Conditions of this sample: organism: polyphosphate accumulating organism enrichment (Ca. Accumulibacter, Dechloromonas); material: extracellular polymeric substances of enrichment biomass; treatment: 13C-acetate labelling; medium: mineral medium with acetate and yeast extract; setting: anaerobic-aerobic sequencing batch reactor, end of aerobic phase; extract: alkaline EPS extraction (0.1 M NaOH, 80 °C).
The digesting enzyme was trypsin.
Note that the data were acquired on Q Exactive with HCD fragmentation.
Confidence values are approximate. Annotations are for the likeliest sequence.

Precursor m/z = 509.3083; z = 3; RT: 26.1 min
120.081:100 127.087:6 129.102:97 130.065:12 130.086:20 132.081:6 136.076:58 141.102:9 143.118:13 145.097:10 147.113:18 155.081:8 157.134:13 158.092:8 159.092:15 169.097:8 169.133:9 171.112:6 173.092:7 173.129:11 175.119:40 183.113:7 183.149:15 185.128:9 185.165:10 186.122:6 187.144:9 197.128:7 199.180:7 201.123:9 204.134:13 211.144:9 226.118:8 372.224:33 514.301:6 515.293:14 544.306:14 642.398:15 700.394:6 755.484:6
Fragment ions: 147.113 -> y1, 204.134 -> y2, 372.224 -> y4, 544.306 -> y6, 700.394 -> y8, 642.398 -> b6, 755.484 -> b7, 129.102 -> y1-H2O, 130.086 -> y1-NH3, 186.122 -> y2-H2O, 211.144 -> b4-NH3^2+, 226.118 -> int. PAG, 514.301 -> int. PIVGF, 120.081 -> immonium F
Top candidate: KPIVGFIAGVTAPAGK 90%
Mods: none; Chemical formula: C72H120N18O18; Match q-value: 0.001; Observed mass: 1524.903 Da; Order not fixed by the main ion series: K1-F6, G9-V10, T11-A12, P13-A14